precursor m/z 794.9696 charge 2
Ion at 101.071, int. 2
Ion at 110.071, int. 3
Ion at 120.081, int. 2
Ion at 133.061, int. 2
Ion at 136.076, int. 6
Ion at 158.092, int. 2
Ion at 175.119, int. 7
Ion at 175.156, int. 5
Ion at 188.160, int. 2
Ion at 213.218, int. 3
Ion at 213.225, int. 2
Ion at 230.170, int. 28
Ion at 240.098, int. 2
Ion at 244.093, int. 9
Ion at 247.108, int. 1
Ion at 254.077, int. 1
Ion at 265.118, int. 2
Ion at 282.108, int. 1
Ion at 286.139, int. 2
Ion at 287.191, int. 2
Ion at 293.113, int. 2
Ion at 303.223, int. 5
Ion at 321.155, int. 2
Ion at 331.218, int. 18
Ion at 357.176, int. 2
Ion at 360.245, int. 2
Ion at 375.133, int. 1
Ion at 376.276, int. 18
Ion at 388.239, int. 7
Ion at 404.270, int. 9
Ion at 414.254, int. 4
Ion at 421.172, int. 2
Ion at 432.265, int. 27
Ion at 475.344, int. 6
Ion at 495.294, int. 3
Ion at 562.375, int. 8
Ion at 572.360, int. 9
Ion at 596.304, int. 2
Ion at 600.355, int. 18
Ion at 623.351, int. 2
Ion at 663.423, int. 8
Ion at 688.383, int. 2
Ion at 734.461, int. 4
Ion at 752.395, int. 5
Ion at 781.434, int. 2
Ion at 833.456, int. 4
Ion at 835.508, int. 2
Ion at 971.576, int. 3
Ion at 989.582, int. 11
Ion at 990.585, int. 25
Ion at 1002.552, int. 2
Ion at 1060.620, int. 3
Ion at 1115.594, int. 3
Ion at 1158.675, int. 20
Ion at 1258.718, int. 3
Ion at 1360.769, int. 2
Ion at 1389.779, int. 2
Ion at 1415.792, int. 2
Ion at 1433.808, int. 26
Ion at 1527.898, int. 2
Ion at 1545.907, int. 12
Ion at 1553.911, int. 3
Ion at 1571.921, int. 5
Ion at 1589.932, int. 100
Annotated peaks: 230.17 is tag ion, 432.27 is b2, 600.36 is b4, 331.22 is b1, 376.28 is y1, 989.58 is y8, 404.27 is a2, 572.36 is a4, 562.38 is y3, 663.42 is y4, 475.34 is y2, 303.22 is a1, 734.46 is y5, 414.25 is b2-H2O, 1258.72 is y11, 1060.62 is y9, 495.29 is y8^2+, 971.58 is y8-H2O, 835.51 is y6
Rank 1: [TMT6plex]-TTPAPGTATSVK[TMT6plex] [99%]
Modified residues: a TMT 6/10/11-plex tag on the N-terminus and a TMT 6/10/11-plex tag on K12
Molecular formula: C64[13C]8H123N15[15N]2O22
Precursor error: +0.6 ppm
Explained intensity: 39%
Residues whose order the peaks leave open: P5-G6

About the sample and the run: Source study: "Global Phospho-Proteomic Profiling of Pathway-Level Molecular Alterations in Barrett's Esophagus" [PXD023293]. Sample from Homo sapiens. Digested with trypsin. Acquired on Q Exactive HF-X. Note that fragments of known charge are reported as if singly charged.